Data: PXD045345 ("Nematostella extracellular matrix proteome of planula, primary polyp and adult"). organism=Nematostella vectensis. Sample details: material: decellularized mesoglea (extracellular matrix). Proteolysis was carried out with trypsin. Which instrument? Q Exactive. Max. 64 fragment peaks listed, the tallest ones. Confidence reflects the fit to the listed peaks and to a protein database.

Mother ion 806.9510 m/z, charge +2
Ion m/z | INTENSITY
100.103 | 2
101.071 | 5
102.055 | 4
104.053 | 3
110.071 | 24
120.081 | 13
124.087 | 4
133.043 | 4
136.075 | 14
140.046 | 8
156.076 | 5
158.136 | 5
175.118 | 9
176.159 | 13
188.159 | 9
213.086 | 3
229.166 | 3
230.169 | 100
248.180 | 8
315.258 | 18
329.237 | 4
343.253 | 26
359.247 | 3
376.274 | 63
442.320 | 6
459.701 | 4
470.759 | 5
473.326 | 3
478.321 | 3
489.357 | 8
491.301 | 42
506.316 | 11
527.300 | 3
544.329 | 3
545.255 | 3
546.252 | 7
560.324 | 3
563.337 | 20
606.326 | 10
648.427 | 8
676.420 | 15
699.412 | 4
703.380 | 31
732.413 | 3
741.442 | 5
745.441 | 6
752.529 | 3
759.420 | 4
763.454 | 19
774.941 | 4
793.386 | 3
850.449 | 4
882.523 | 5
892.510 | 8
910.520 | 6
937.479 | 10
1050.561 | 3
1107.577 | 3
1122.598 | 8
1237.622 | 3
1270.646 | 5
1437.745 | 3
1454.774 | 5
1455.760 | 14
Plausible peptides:
1) (+229.16)-IYGISFPN(+0.98)DK(+229.16)	99%
PTMs: a TMT 6/10/11-plex tag on the N-terminus, deamidation on N8 and a TMT 6/10/11-plex tag on K10
Explained intensity: 70%
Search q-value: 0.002
Protein: threonine--tRNA ligase (NEMVEDRAFT_v1g219591, A7SYN6)
Location: 133-142
Protein's organism: Nematostella vectensis
Observed mass: 1611.887 Da
Ions assigned: 376.274 = y1 | 491.301 = y2 | 606.326 = y3 | 703.380 = y4 | 850.449 = y5 | 937.479 = y6 | 1050.561 = y7 | 1107.577 = y8 | 1270.646 = y9 | 343.253 = b1 | 506.316 = b2 | 563.337 = b3 | 676.420 = b4 | 763.454 = b5 | 910.520 = b6 | 1122.598 = b8 | 1237.622 = b9 | 359.247 = y1-NH3 | 745.441 = b5-H2O | 892.510 = b6-H2O | 315.258 = a1 | 478.321 = a2 | 648.427 = a4 | 882.523 = a6 | 213.086 = int(PN(+0.98)) | 120.081 = Imm-F | 136.075 = Imm-Y | 230.169 = intact tag